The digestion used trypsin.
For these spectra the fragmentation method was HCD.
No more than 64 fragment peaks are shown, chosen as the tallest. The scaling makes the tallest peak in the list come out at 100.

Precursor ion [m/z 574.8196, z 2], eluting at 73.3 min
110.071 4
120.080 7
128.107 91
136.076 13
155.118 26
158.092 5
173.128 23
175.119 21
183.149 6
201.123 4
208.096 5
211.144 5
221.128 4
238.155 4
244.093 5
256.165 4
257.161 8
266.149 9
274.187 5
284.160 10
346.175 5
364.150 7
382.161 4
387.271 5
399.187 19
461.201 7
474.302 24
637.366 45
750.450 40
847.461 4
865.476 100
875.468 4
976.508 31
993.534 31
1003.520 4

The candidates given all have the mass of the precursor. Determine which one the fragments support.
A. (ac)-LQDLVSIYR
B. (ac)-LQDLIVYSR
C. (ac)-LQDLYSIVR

C.

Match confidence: 99%
What each peak is: a1 at 128.107, imm Y at 136.076, y1-17 at 158.092, internal SI-28 at 173.128, y1 at 175.119, internal SI at 201.123, internal QD at 244.093, a2 at 256.165, y2-17 at 257.161, b2-18 at 266.149, y2 at 274.187, b2 at 284.160, b3-17 at 382.161, y3 at 387.271, b3 at 399.187, y4 at 474.302, y5 at 637.366, y6 at 750.450, y7-18 at 847.461, y7 at 865.476, y8-17 at 976.508, y8 at 993.534